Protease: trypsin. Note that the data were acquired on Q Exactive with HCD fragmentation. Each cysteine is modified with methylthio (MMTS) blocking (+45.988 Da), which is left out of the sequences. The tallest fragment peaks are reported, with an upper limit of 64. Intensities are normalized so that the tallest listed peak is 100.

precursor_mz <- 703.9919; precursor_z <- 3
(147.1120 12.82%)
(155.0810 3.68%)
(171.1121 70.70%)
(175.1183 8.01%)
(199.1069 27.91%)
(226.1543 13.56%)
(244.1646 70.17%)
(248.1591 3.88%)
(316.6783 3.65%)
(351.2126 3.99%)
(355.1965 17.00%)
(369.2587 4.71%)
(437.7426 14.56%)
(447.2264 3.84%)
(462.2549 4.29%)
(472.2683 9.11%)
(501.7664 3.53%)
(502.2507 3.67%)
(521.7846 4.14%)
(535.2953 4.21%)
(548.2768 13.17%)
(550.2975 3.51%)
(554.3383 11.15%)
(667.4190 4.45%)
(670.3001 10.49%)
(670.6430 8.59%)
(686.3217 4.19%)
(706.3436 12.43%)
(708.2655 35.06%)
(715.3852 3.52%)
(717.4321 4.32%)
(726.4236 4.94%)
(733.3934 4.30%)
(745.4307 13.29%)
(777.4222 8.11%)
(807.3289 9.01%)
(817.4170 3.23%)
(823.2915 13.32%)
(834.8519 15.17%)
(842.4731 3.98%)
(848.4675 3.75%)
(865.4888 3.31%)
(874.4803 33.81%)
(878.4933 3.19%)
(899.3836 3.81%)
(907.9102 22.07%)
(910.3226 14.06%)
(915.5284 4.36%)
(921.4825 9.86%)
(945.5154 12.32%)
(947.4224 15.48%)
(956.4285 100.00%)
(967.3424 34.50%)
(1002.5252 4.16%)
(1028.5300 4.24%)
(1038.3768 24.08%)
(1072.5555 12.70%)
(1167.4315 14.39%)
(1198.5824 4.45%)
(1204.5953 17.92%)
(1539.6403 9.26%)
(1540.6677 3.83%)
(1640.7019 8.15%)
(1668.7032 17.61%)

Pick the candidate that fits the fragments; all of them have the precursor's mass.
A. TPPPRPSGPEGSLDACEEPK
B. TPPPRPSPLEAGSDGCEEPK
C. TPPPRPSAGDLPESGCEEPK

Candidate B.

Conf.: almost certain
Peak annotations: y1 (147.1120), a2 (171.1121), b2 (199.1069), y2-H2O (226.1543), y2 (244.1646), internal PPR (351.2126), y3-H2O (355.1965), b9++ (472.2683), y4 (502.2507), internal PPRPS (535.2953), y19+++ (670.3001), y6 (708.2655), b7-H2O (715.3852), b7 (733.3934), y7 (823.2915), y17-NH3++ (899.3836), y17++ (907.9102), y8 (910.3226), y18-H2O++ (947.4224), y18++ (956.4285), y9 (967.3424), y10 (1038.3768), y11 (1167.4315)